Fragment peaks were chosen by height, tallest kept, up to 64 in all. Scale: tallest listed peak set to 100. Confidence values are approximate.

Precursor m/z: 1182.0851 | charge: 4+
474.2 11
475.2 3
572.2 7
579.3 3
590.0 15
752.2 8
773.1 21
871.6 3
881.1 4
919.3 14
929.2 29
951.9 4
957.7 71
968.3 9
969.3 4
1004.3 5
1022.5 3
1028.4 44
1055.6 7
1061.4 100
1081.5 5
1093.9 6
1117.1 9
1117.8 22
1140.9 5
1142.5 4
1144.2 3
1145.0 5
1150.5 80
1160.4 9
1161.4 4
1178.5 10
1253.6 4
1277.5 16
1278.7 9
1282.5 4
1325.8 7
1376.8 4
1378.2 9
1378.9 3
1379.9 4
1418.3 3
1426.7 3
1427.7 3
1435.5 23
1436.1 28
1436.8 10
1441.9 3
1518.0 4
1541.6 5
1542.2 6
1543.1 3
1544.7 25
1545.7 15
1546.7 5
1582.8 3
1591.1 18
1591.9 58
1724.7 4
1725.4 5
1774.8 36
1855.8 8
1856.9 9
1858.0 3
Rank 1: (tmt)-RADGK(tmt)QEQAAVEDSGPGEINEDDPDVPAVVPLSEYDAVER (prob. 99%)
Theoretical neutral mass: 4724.3095 Da; Precursor error: +0.4 ppm; Intensity explained: 72%; Bond coverage: 14 of 39; Neutral mass: 4724.311 Da; Stretches of unproven order: R1-E12, S14-E18, I19-D22, P24-D25, P27-A28, S33-E34, Y35-D36, A37-R40
Marked peaks: y4 at 474.2; y4 iso1 at 475.2; y10 2+ at 590.0; y6 at 752.2; y14 2+ at 773.1; b12 2+ at 871.6; b22 3+ at 919.3; b13 2+ at 929.2; b23 3+ at 957.7; y8 at 968.3; y8 iso1 at 969.3; b25 3+ at 1028.4; b26 3+ at 1061.4; y9 at 1081.5; b28 3+ at 1117.1; b18 2+ at 1142.5; b29 3+ at 1150.5; y10-H2O at 1160.4; y10-H2O iso1 at 1161.4; y10 at 1178.5; y11 at 1277.5; y11 iso1 at 1278.7; b22 2+ at 1378.2; b23 2+ at 1436.1; b25 2+ at 1541.6; y14 at 1544.7; y14 iso1 at 1545.7; b26 2+ at 1591.1; b29 2+ at 1724.7; b30 2+ at 1774.8; y17 at 1855.8

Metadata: Material from Mus musculus was analysed. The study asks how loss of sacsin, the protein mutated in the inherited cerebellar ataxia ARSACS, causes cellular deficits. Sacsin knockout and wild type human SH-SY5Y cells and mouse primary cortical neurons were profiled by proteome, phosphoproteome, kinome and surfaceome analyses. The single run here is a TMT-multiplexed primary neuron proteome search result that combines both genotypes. The protein sample was treated with trypsin for digestion. Fragmentation used: CID. Fragment tolerance: 0.5 m/z.